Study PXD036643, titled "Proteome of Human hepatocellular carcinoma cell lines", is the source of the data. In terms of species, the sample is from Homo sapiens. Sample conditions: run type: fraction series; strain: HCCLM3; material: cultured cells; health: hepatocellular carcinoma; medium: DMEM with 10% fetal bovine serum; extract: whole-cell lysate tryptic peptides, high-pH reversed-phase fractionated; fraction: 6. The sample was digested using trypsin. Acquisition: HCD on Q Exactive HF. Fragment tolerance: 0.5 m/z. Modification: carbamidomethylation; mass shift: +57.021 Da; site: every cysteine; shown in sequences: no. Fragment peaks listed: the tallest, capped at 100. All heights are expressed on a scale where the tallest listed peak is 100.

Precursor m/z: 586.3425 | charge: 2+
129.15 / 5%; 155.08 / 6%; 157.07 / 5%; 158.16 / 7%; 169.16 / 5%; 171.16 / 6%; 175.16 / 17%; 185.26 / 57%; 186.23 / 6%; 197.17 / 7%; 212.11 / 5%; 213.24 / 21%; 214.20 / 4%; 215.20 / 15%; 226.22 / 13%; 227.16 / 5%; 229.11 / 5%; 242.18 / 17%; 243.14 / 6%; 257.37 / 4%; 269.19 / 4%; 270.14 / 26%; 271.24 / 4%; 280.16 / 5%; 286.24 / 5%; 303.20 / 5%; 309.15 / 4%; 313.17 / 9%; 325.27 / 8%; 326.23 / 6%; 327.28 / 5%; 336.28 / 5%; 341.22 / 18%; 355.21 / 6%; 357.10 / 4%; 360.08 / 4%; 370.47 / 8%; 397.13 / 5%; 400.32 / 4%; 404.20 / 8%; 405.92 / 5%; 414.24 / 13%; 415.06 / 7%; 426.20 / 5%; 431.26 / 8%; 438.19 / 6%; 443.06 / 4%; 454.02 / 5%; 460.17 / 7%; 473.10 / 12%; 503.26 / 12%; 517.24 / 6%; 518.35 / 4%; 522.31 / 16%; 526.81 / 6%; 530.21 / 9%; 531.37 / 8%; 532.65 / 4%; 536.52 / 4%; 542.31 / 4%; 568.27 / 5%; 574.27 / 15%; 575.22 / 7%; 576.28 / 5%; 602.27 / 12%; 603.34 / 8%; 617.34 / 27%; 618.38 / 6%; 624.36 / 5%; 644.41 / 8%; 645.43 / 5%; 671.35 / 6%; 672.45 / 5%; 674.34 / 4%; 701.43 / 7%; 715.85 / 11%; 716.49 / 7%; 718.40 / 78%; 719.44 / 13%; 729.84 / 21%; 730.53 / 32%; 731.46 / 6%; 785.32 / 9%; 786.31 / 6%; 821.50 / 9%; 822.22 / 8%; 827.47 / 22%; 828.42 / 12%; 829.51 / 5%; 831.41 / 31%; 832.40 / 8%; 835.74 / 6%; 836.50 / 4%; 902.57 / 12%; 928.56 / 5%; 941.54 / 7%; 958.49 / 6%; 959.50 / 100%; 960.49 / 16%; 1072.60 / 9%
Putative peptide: VLGAITSVQQR 0.99
Molecular formula: C50H90N16O16 | Share of listed intensity explained: 48% | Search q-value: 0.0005 | Neutral mass: 1170.670 Da | Order taken from the database: none
Explained peaks:
  175.16 y1
  303.20 y2
  431.26 y3
  530.21 y4
  617.34 y5
  718.40 y6
  831.41 y7
  902.57 y8
  959.50 y9
  1072.60 y10
  213.24 b2
  270.14 b3
  341.22 b4
  157.07 y1-H2O
  414.24 y3-NH3
  941.54 y9-H2O
  624.36 b7-H2O
  185.26 a2
  242.18 a3
  313.17 a4
  618.38 y5 iso1
  719.44 y6 iso1
  832.40 y7 iso1
  960.49 y9 iso1